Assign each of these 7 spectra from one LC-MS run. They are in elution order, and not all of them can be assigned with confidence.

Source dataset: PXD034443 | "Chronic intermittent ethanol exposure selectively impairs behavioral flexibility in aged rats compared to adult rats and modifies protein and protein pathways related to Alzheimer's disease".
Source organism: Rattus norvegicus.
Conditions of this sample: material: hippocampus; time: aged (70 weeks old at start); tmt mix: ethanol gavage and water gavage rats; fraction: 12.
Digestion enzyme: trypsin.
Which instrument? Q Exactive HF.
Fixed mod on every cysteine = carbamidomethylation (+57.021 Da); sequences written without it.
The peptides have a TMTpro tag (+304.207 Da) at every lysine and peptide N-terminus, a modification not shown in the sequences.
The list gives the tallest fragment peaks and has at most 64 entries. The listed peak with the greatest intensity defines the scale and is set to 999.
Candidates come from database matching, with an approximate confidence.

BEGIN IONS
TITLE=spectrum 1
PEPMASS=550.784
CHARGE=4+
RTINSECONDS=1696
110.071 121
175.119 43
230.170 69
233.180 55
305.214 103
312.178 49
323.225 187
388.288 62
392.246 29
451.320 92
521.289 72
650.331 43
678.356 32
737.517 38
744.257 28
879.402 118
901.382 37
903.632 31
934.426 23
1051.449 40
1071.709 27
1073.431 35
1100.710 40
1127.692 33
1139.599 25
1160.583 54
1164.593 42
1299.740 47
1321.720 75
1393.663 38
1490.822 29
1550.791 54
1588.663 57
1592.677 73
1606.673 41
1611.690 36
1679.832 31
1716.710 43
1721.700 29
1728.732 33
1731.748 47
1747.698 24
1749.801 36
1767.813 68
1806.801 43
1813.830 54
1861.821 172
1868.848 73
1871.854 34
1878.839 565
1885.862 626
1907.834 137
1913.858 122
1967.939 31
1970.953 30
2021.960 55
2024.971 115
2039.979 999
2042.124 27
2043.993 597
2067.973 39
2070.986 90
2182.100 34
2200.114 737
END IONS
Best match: SEEGGDGDEKDK, carrying a sodium ion in place of a proton (+21.982 Da) at an undetermined site
Match confidence: 40%
Precursor neutral mass: 2199.107 Da
Assigned peaks:
  305.214 tag ion
  392.246 b1
  451.320 y1
  521.289 b2
  650.331 b3
  879.402 b6
  1073.431 b8
  1127.692 y4
  1321.720 y6
  1550.791 y9
  1679.832 y10
  1749.801 b11
  2200.114 precursor

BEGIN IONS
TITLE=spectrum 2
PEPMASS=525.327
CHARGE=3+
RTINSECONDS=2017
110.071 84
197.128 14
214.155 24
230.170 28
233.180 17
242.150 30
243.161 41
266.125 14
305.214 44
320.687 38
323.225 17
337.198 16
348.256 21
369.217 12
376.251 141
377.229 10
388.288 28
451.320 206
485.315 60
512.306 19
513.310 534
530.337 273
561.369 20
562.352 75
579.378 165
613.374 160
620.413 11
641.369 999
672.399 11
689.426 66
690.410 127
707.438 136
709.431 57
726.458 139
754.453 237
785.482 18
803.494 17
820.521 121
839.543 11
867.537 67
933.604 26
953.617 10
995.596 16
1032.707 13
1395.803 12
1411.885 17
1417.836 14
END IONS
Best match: AHQILQQK
Match confidence: 99%
Organism: Rattus norvegicus; Precursor neutral mass: 1572.959 Da
Assigned peaks:
  110.071 H immonium
  214.155 internal QI-CO
  242.150 internal QI
  266.125 internal HQ
  305.214 tag ion
  348.256 a1
  369.217 b4-NH3²⁺
  376.251 b1
  451.320 y1
  485.315 a2
  513.310 b2
  561.369 y2-H2O
  562.352 y2-NH3
  579.378 y2
  613.374 a3
  641.369 b3
  689.426 y3-H2O
  690.410 y3-NH3
  707.438 y3
  726.458 a4
  754.453 b4
  803.494 y4-NH3
  820.521 y4
  839.543 a5
  867.537 b5
  933.604 y5
  995.596 b6

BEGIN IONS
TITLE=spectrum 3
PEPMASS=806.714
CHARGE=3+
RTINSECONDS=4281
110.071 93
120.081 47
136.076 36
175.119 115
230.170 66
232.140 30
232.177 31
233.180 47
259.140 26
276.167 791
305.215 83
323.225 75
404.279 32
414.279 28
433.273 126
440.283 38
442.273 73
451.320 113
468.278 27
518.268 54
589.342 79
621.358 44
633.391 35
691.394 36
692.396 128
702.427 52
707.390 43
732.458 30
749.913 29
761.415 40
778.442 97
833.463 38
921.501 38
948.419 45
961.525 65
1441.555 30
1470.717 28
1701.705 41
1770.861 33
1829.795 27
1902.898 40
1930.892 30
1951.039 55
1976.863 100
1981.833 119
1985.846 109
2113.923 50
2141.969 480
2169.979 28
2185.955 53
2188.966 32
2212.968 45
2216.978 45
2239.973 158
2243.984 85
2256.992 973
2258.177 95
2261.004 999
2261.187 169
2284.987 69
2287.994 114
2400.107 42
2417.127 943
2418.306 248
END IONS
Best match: HFIMQVVCEATQCPDTR with a sodium ion in place of a proton (+21.982 Da); the site is not settled
Match confidence: 90%
Organism: Rattus norvegicus; Precursor neutral mass: 2417.120 Da
Assigned peaks:
  110.071 H immonium
  120.081 F immonium
  175.119 y1
  259.140 y2-NH3
  276.167 y2
  305.215 tag ion
  414.279 a1
  442.273 b1
  589.342 b2
  702.427 b3
  833.463 b4
  948.419 y8
  961.525 b5
  1470.717 b9
  1770.861 b12
  1829.795 y15
  1902.898 a13
  1930.892 b13
  1976.863 y16

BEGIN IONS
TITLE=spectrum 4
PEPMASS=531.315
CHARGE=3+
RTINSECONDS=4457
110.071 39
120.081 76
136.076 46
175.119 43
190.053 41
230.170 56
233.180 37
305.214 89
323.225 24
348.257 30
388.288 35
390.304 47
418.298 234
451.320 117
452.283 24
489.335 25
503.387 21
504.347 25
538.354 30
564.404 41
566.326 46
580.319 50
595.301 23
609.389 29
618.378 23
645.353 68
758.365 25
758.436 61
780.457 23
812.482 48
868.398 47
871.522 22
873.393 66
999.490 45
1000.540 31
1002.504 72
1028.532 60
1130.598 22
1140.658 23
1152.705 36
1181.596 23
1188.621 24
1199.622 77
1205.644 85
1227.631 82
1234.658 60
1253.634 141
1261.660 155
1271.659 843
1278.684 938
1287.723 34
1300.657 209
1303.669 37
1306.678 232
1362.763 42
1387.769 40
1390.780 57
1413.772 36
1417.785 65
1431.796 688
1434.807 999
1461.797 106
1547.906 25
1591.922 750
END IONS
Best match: FNITPEIK with a sodium ion in place of a proton (+21.982 Da); the site is not settled
Match confidence: 40%
Precursor neutral mass: 1590.923 Da
Assigned peaks:
  120.081 F immonium
  305.214 tag ion
  451.320 y1
  452.283 b1
  564.404 y2
  566.326 b2
  780.457 b4
  812.482 y4
  1000.540 a6
  1028.532 b6
  1140.658 y7
  1591.922 precursor

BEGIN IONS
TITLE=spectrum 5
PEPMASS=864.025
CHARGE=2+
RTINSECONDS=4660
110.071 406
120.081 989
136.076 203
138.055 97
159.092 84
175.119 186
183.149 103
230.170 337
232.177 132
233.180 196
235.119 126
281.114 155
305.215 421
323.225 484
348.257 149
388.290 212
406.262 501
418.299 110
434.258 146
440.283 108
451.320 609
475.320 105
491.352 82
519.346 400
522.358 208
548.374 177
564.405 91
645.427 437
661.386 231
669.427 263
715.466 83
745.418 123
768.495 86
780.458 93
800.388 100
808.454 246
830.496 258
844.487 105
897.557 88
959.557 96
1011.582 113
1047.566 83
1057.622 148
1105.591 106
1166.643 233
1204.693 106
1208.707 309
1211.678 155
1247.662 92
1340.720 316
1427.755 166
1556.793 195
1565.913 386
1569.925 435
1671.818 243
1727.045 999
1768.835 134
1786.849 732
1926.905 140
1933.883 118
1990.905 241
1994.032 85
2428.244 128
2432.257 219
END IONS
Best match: TLPVDQVFAK at M+1
Match confidence: 99%
Organism: Rattus norvegicus; Precursor neutral mass: 1726.035 Da (M+1 peak)
Assigned peaks:
  120.081 F immonium
  305.215 tag ion
  406.262 b1
  451.320 y1
  491.352 a2
  519.346 b2
  522.358 y2
  669.427 y3
  715.466 b4
  768.495 y4
  830.496 b5
  1011.582 y6
  1057.622 b7
  1204.693 b8

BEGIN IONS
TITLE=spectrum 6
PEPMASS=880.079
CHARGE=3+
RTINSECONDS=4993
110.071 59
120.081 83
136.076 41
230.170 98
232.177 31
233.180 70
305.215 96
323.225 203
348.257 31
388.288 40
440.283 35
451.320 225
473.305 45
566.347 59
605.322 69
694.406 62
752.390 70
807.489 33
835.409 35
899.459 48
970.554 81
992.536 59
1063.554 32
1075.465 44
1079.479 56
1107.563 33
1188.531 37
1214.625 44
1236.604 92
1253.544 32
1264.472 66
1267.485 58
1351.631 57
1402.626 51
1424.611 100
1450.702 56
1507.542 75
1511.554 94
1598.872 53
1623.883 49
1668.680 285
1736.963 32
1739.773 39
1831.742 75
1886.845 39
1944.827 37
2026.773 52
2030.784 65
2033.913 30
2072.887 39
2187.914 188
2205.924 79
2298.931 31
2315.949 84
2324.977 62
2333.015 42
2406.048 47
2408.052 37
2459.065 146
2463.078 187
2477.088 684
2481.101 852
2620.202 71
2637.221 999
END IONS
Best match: GNEFFCEVDEDYIQDK plus a sodium ion in place of a proton (+21.982 Da), site not determined
Match confidence: 90%
Precursor neutral mass: 2637.215 Da
Assigned peaks:
  120.081 F immonium
  136.076 Y immonium
  305.215 tag ion
  451.320 y1
  566.347 y2
  605.322 b3
  694.406 y3
  752.390 b4
  807.489 y4
  899.459 b5
  970.554 y5
  1188.531 b7
  1236.604 y7
  1351.631 y8
  1402.626 b9
  1450.702 y9
  1668.680 b11
  1739.773 y11
  1831.742 b12
  1886.845 y12
  1944.827 b13
  2033.913 y13
  2072.887 b14
  2187.914 b15

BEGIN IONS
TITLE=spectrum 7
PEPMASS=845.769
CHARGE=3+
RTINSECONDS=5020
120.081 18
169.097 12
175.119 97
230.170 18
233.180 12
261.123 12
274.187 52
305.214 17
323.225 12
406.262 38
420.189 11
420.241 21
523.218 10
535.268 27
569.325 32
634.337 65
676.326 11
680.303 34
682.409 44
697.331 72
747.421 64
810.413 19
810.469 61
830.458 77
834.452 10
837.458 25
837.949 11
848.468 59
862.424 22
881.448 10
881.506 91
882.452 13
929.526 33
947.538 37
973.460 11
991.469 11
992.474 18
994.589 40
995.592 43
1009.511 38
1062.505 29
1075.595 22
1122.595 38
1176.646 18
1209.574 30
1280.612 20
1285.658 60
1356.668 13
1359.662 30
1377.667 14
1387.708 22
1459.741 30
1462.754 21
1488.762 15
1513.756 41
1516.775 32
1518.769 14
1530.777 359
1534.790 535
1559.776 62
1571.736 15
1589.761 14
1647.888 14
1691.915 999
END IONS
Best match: N(-nh3)DVITVQTPAFAESVTEGDVR
Match confidence: 30%
Next best: NDVITVQ(-nh3)TPAFAESVTEGDVR (prob. 5%)
The doubt is over which residue is modified.
Precursor neutral mass: 2534.285 Da
Assigned peaks for the leading candidate:
  120.081 F immonium
  175.119 y1
  274.187 y2
  305.214 tag ion
  676.326 y6
  830.458 b5
  862.424 y8
  929.526 b6
  973.460 y9-H2O
  991.469 y9
  1062.505 y10
  1209.574 y11
  1280.612 y12
  1359.662 y13-H2O
  1377.667 y13